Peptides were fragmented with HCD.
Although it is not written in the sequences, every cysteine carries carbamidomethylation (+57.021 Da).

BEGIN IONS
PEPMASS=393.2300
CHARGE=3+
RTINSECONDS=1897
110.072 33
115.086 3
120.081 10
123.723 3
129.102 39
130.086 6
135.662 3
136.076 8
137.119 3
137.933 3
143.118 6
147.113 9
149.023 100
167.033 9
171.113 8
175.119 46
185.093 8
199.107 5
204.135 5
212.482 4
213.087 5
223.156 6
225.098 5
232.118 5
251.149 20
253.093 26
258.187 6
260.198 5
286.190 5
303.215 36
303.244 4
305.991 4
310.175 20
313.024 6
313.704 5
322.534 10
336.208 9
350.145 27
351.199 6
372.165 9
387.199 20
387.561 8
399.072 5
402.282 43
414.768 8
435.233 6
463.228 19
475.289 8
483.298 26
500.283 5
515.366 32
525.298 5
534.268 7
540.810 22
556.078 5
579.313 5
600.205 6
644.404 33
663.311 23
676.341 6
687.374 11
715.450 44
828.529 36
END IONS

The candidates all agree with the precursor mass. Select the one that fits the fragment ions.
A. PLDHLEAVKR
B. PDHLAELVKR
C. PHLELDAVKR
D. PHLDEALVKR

Which one? B, PDHLAELVKR.

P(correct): 99%
Ion assignments: 175.119 -> y1+, 303.215 -> y2+, 402.282 -> y3+, 515.366 -> y4+, 258.187 -> y4++, 644.404 -> y5+, 715.450 -> y6+, 828.529 -> y7+, 414.768 -> y7++, 483.298 -> y8++, 322.534 -> y8+++, 540.810 -> y9++, 213.087 -> b2+, 350.145 -> b3+, 463.228 -> b4+, 232.118 -> b4++, 534.268 -> b5+, 663.311 -> b6+, 286.190 -> y2-NH3+, 313.704 -> y5-H2O++, 185.093 -> a2+, 435.233 -> a4+, 223.156 -> int HL-CO, 225.098 -> int DH-CO, 251.149 -> int HL, 253.093 -> int DH, 110.072 -> imm. H